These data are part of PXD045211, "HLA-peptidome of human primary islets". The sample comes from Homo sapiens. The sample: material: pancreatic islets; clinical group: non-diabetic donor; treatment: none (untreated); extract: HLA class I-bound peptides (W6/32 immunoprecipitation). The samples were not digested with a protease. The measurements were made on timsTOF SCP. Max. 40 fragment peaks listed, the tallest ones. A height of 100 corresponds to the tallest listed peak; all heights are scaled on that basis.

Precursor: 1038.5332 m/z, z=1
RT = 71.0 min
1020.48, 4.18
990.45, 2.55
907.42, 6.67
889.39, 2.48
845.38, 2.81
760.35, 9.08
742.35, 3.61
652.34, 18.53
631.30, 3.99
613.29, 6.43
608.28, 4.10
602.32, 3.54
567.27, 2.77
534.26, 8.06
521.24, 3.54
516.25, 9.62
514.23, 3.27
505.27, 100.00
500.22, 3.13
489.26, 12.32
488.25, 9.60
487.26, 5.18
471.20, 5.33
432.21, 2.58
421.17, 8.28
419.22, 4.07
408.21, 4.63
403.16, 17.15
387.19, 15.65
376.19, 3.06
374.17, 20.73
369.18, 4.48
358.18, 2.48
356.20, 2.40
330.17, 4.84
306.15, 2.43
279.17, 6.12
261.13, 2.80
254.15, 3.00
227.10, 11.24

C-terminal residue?
L/I = leucine or isoleucine.

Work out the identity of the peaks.
279.17: y2 | 408.21: y3 | 505.27: y4 | 652.34: y5 | 387.19: b4 | 534.26: b5 | 760.35: b7 | 907.42: b8 | 487.26: y4-H2O | 369.18: b4-H2O | 516.25: b5-H2O | 613.29: b6-H2O | 742.35: b7-H2O | 227.10: internal-PE | 330.17: internal-TID | 374.17: internal-FPE | 376.19: internal-IDF | 521.24: internal-FPEF

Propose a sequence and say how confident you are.
GTIDFPEFL
Confidence: high, 99%
Next best: none found

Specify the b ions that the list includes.
b4, b5, b7 and b8.

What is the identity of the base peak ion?
The identity of the m/z 505.27 peak is y4: the last 4 residues (PEFL), charge 1+.